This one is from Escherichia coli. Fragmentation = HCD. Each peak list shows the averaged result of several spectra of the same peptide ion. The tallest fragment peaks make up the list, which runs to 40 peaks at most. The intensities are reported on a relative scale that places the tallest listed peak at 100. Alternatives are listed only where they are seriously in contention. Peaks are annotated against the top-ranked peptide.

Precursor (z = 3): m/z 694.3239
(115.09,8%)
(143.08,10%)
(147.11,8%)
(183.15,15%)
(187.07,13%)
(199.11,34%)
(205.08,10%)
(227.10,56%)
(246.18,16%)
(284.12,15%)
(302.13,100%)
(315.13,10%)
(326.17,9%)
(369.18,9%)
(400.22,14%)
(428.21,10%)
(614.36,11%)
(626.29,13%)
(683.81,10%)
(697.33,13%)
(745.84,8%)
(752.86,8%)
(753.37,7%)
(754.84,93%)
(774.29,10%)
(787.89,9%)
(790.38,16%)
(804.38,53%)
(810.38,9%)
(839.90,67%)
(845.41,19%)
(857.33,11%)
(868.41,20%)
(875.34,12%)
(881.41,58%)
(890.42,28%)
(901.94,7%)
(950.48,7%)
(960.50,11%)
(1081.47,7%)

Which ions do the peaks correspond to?
205.08  y2 +EG
302.13  y3 +P
143.08  b2 +AA
315.13  b4 +DG
428.21  b5 +L
697.33  b12²⁺
754.84  b13²⁺ +D
804.38  b14²⁺ +V
839.90  b15²⁺ +A
890.42  b16²⁺ +T
187.07  y2-H2O
284.12  y3-H2O
745.84  b13-H2O²⁺
881.41  b16-H2O²⁺
115.09  a2
400.22  a5
199.11  internal TP
227.10  internal PE

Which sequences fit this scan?
AADGLWEEHRVEDVATPEG, confident

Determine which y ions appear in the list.
y2 and y3.

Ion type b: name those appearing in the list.
b2, b4, b5, b12, b13, b14, b15 and b16.

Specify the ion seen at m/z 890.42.
The signal at m/z 890.42 is annotated b16²⁺: the first 16 residues (AADGLWEEHRVEDVAT), charge 2+.